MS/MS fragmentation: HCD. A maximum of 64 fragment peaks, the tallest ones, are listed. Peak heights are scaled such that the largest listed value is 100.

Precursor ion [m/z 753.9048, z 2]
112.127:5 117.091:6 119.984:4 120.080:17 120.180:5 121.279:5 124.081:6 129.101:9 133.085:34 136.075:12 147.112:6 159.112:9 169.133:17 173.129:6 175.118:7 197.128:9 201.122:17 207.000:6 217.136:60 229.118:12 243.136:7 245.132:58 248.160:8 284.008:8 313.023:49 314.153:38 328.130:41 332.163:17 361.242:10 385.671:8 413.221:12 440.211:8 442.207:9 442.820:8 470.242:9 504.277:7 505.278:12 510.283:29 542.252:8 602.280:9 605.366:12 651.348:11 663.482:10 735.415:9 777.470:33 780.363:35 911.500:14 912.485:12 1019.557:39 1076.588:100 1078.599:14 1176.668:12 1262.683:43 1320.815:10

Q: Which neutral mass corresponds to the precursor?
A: 1505.795 Da, which is the difference m/z − 1.00728 multiplied by 2.

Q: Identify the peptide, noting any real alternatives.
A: MLSVGPSMVMILTK [high, 99%]

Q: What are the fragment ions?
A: 129.101 is y1-H2O | 147.112 is y1 | 173.129 is LS-CO internal | 201.122 is LS internal | 217.136 is a2 | 245.132 is b2 | 248.160 is y2 | 314.153 is b3-H2O | 332.163 is b3 | 361.242 is y3 | 413.221 is b4-H2O | 470.242 is b5-H2O | 510.283 is y9++ | 605.366 is y5 | 1019.557 is y9 | 1076.588 is y10 | 1262.683 is y12

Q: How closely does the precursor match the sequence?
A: Theory gives m/z 753.9083; the error is then -4.6 ppm.